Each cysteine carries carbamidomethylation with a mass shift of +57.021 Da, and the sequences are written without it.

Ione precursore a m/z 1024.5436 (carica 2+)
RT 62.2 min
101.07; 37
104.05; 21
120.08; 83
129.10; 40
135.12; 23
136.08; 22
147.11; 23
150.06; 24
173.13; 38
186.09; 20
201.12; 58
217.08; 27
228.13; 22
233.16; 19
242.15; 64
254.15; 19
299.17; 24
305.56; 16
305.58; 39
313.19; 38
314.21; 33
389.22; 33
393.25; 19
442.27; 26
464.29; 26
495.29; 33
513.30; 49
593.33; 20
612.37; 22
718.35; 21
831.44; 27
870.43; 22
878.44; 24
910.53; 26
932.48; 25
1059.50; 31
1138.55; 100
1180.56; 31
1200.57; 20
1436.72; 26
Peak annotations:
| m/z | ion |
|---|---|
| 150.06 | y1 |
| 878.44 | y9 |
| 1138.55 | y11 |
| 1436.72 | y14 |
| 201.12 | b2 |
| 314.21 | b3 |
| 442.27 | b4 |
| 513.30 | b5 |
| 612.37 | b6 |
| 910.53 | b9 |
| 495.29 | b5-H2O |
| 173.13 | a2 |
| 242.15 | internal-AVA |
| 299.17 | internal-QAV |
| 313.19 | internal-LQA |
| 389.22 | internal-PYK |
| 101.07 | immonium Q |
| 104.05 | immonium M |
| 136.08 | immonium Y |
Match: SLLQAVANLPYKGGNTLTGM - probable
PTMs: none
Chemical formula: C90H150N24O28S
Share of listed intensity explained: 55%
Protein: Collagen alpha-1(XII) chain (Col12a1, Q60847)
Organism: Mus musculus
Measured neutral mass: 2047.073 Da
Peptide ends: one end was not made by the enzyme
Stretches of unproven order: S1-L2, A7-L9, P10-Y11, K12-G19

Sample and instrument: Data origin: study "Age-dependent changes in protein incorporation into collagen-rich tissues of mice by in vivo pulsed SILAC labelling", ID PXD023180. The biological material was derived from Mus musculus. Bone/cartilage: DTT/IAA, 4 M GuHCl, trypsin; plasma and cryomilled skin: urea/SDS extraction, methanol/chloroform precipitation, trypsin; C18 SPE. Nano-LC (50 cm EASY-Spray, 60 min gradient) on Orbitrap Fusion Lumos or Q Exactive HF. Conditions of this sample: treatment: pulsed SILAC heavy lysine diet. The peptides come from proteins digested with trypsin. The technique used to fragment the peptides was HCD.